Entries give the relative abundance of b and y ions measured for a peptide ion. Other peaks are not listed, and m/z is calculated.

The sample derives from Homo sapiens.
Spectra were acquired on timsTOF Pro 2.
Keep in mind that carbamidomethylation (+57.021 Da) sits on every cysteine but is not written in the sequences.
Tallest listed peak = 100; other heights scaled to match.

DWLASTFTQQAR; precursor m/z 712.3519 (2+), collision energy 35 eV
302.1135, 80 [b2] / 415.1976, 67 [b3] / 486.2347, 80 [b4] / 502.2732, 100 [y4] / 573.2667, 65 [b5] / 603.3209, 27 [y5] / 674.3144, 8 [b6] / 750.3893, 77 [y6] / 851.4370, 28 [y7] / 922.4305, 23 [b8] /
938.4690, 97 [y8] / 1009.5062, 90 [y9] / 1050.4891, 37 [b9] / 1122.5902, 41 [y10] / 1178.5476, 32 [b10]

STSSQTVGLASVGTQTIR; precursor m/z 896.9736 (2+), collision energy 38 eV
288.2030, 68 [y2] / 363.1510, 100 [b4] / 389.2507, 68 [y3] / 491.2096, 65 [b5] / 517.3093, 37 [y4] / 592.2573, 85 [b6] / 618.3569, 18 [y5] / 675.3784, 73 [y6] / 691.3257, 12 [b7] / 774.4468, 70 [y7] /
861.4312, 39 [b9] / 861.4789, 56 [y8] / 932.4683, 37 [b10] / 932.5160, 46 [y9] / 1045.6000, 49 [y10] / 1102.6215, 28 [y11] / 1118.5688, 20 [b12] / 1201.6899, 18 [y12] / 1302.7375, 19 [y13] / 1430.7961, 34 [y14]

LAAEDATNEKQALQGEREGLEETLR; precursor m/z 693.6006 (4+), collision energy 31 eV
385.2082, 46 [b4] / 389.2507, 30 [y3] / 500.2351, 48 [b5] / 571.2722, 19 [b6] / 621.8017, 44 [b12++] / 644.8282, 43 [y11++] / 708.8575, 34 [y12++] / 742.3730, 44 [b14++] / 765.3995, 48 [y13++] / 800.9181, 100 [y14++] /
817.4414, 35 [y7] / 864.9474, 44 [y15++] / 928.9949, 7 [y16++] / 946.4840, 17 [y8] / 993.5162, 66 [y17++] / 1050.5376, 46 [y18++] / 1102.5851, 33 [y9] / 1136.5801, 18 [y20++] / 1171.5590, 64 [b11] / 1242.5961, 17 [b12]

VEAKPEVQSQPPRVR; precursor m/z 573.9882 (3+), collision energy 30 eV
229.1183, 34 [b2] / 300.1554, 17 [b3] / 376.7299, 21 [y6++] / 420.2459, 15 [y7++] / 428.2504, 26 [b4] / 484.2752, 29 [y8++] / 525.3031, 19 [b5] / 533.8094, 12 [y9++] / 598.3307, 40 [y10++] / 624.3940, 24 [y5] /
646.8571, 100 [y11++] / 710.9046, 49 [y12++] / 746.4232, 43 [y13++] / 752.4526, 8 [y6] / 753.4141, 15 [b7] / 773.4229, 30 [b14++] / 810.9445, 28 [y14++] / 967.5432, 22 [y8] / 968.5048, 16 [b9] / 1096.5634, 38 [b10] /
1292.7069, 12 [y11]

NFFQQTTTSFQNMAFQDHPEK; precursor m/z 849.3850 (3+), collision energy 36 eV
262.1186, 65 [b2] / 373.2082, 76 [y3] / 409.1870, 43 [b3] / 486.2327, 38 [y8++] / 510.2671, 39 [y4] / 537.2456, 41 [b4] / 608.7744, 42 [y10++] / 625.2940, 28 [y5] / 665.3042, 60 [b5] / 753.3526, 20 [y6] /
789.8539, 41 [y13++] / 840.3777, 72 [y14++] / 890.9016, 45 [y15++] / 900.4210, 17 [y7] / 941.4254, 100 [y16++] / 971.4581, 23 [y8] / 1005.4547, 53 [y17++] / 1069.4840, 81 [y18++] / 1102.4987, 27 [y9] / 1143.0182, 83 [y19++] /
1216.5415, 15 [y10] / 1216.5524, 35 [y20++]

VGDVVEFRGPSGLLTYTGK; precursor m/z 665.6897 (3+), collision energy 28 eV
272.1241, 60 [b3] / 305.1819, 14 [y3] / 371.1925, 25 [b4] / 451.7402, 26 [b8++] / 468.2453, 24 [y4] / 470.2609, 12 [b5] / 518.7873, 26 [y10++] / 569.2930, 18 [y5] / 599.3035, 30 [b6] / 600.8040, 23 [b12++] /
625.3486, 22 [y12++] / 682.3770, 15 [y6] / 698.8828, 39 [y13++] / 713.8881, 10 [b14++] / 746.3719, 14 [b7] / 763.4041, 99 [y14++] / 764.4119, 100 [b15++] / 795.4611, 16 [y7] / 812.9383, 73 [y15++] / 852.4825, 8 [y8] /
862.4725, 40 [y16++] / 902.4730, 7 [b8] / 919.9860, 23 [y17++] / 939.5146, 12 [y9] / 948.4967, 61 [y18++] / 1093.5887, 18 [y11]

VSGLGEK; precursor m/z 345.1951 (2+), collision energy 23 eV
276.1554, 11 [y2] / 333.1768, 20 [y3] / 357.2133, 9 [b4] / 446.2609, 12 [y4] / 503.2824, 28 [y5] / 590.3144, 100 [y6]

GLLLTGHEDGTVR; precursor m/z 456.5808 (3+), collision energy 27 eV
284.1969, 13 [b3] / 407.1961, 43 [y7++] / 432.2565, 35 [y4] / 435.7068, 23 [y8++] / 486.2307, 100 [y9++] / 498.3286, 2 [b5] / 542.7727, 41 [y10++] / 547.2834, 24 [y5] / 599.3148, 24 [y11++] / 676.3260, 65 [y6] /
813.3849, 5 [y7] / 870.4064, 26 [y8] / 971.4541, 11 [y9] / 1084.5382, 4 [y10]

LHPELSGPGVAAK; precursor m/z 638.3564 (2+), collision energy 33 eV
251.1503, 21 [b2] / 289.1870, 17 [y3] / 477.2456, 16 [b4] / 542.3297, 13 [y6] / 590.3297, 9 [b5] / 599.3511, 16 [y7] / 677.3617, 8 [b6] / 686.3832, 18 [y8] / 734.3832, 6 [b7] / 799.4672, 9 [y9] /
888.4574, 3 [b9] / 928.5098, 12 [y10] / 987.5258, 21 [b10] / 1025.5626, 100 [y11]